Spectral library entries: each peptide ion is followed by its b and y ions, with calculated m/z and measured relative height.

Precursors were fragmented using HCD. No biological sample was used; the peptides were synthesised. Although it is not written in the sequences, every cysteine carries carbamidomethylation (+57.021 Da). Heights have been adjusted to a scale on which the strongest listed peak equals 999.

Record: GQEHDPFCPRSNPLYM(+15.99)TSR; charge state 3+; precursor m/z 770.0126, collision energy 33
175.119=67 [y1] / 186.087=186 [b2] / 262.151=27 [y2] / 315.130=40 [b3] / 452.189=133 [b4] / 567.216=386 [b5]
669.335=67 [y11++] / 713.302=40 [b12++] / 749.350=506 [y12++] / 811.337=27 [b7] / 818.370=53 [b14++] / 822.885=27 [y13++]
871.411=999 [y14++] / 883.434=40 [y7] / 899.902=27 [b15++] / 928.925=213 [y15++] / 971.368=27 [b8] / 997.454=107 [y16++]
1061.975=53 [y17++]

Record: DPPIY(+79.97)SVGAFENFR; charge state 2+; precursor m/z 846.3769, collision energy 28
175.119=60 [y1] / 213.087=160 [b2] / 310.140=190 [b3] / 322.187=20 [y2] / 423.224=90 [b4] / 436.230=80 [y3]
565.273=80 [y4] / 666.253=140 [b5] / 691.811=10 [y11++] / 712.341=170 [y5] / 740.337=999 [y12++] / 753.286=50 [b6]
783.378=140 [y6] / 788.863=619 [y13++] / 840.400=599 [y7] / 852.354=50 [b7] / 909.375=40 [b8] / 939.468=170 [y8]
980.412=40 [b9] / 1026.500=370 [y9] / 1256.523=10 [b11] / 1269.530=440 [y10] / 1382.614=110 [y11] / 1479.667=490 [y12]

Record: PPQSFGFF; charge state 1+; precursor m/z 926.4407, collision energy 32
166.086=230 [y1] / 313.155=939 [y2] / 323.171=999 [b3] / 410.203=919 [b4] / 517.245=270 [y4] / 557.272=460 [b5]
614.293=230 [b6] / 761.362=340 [b7] / 829.388=999 [y7]

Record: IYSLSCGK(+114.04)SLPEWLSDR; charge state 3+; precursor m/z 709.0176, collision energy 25
175.119=50 [y1] / 277.155=280 [b2] / 290.146=30 [y2] / 364.187=120 [b3] / 377.178=120 [y3] / 451.722=569 [y7++]
477.271=20 [b4] / 490.262=100 [y4] / 508.264=40 [y8++] / 555.766=30 [b9++] / 564.303=20 [b5] / 612.308=30 [b10++]
672.849=20 [y10++] / 676.341=210 [y5] / 701.360=60 [y11++] / 724.333=20 [b6] / 725.356=10 [b12++] / 781.375=120 [y12++]
805.384=80 [y6] / 824.891=270 [y13++] / 881.433=110 [y14++] / 902.437=999 [y7] / 924.949=769 [y15++] / 1006.481=200 [y16++]
1015.521=60 [y8] / 1023.493=20 [b8] / 1102.553=120 [y9] / 1110.525=70 [b9] / 1223.609=100 [b10] / 1401.712=20 [y11]

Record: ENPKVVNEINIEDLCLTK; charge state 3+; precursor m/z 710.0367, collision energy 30
147.113=70 [y1] / 244.093=150 [b2] / 248.160=110 [y2] / 361.245=80 [y3] / 455.735=40 [b8++] / 469.241=30 [b4]
496.260=30 [y8++] / 512.277=10 [b9++] / 521.275=210 [y4] / 553.282=20 [y9++] / 569.299=40 [b10++] / 609.824=20 [y10++]
625.841=20 [b11++] / 634.359=230 [y5] / 731.366=20 [y12++] / 749.386=460 [y6] / 781.420=60 [b7] / 878.429=999 [y7]
894.482=40 [y15++] / 910.463=260 [b8] / 991.513=400 [y8] / 1023.547=60 [b9] / 1105.556=779 [y9] / 1137.590=50 [b10]
1218.640=40 [y10]

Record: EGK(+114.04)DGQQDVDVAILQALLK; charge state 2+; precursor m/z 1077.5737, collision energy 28
147.113=130 [y1] / 260.197=420 [y2] / 373.281=290 [y3] / 429.209=769 [b3] / 444.318=519 [y4] / 544.236=350 [b4]
572.377=509 [y5] / 601.258=120 [b5] / 685.461=929 [y6] / 729.316=310 [b6] / 735.347=100 [b13++] / 798.545=490 [y7]
857.375=300 [b7] / 869.582=969 [y8] / 891.437=260 [b16++] / 947.979=110 [b17++] / 968.650=450 [y9] / 972.402=190 [b8]
984.542=300 [y17++] / 1004.521=170 [b18++] / 1013.052=200 [y18++] / 1071.470=360 [b9] / 1083.677=999 [y10] / 1182.746=529 [y11]
1186.497=120 [b10] / 1285.566=270 [b11] / 1297.773=749 [y12] / 1356.603=130 [b12] / 1425.831=659 [y13] / 1469.687=240 [b13]
1553.890=110 [y14] / 1582.771=130 [b14] / 1610.911=539 [y15] / 1725.938=330 [y16]

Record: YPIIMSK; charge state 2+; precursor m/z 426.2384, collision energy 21
147.113=20 [y1] / 234.145=30 [y2] / 261.123=120 [b2] / 296.180=20 [y5++] / 344.707=999 [y6++] / 365.185=60 [y3]
374.207=30 [b3] / 478.269=130 [y4] / 487.292=10 [b4] / 591.353=300 [y5] / 688.406=380 [y6]

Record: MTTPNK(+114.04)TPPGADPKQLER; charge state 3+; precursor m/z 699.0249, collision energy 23
175.119=39 [y1] / 233.095=78 [b2] / 334.143=39 [b3] / 385.730=901 [y6++] / 443.243=20 [y7++] / 545.304=39 [y4]
555.799=20 [y10++] / 570.279=39 [b10++] / 604.325=608 [y11++] / 654.849=255 [y12++] / 663.311=39 [b12++] / 770.452=118 [y6]
775.918=78 [y13++] / 787.377=59 [b6] / 881.466=999 [y15++] / 888.424=176 [b7] / 931.990=255 [y16++] / 960.978=39 [b17++]
982.513=59 [y17++] / 1110.590=78 [y10] / 1207.643=59 [y11] / 1325.615=157 [b12]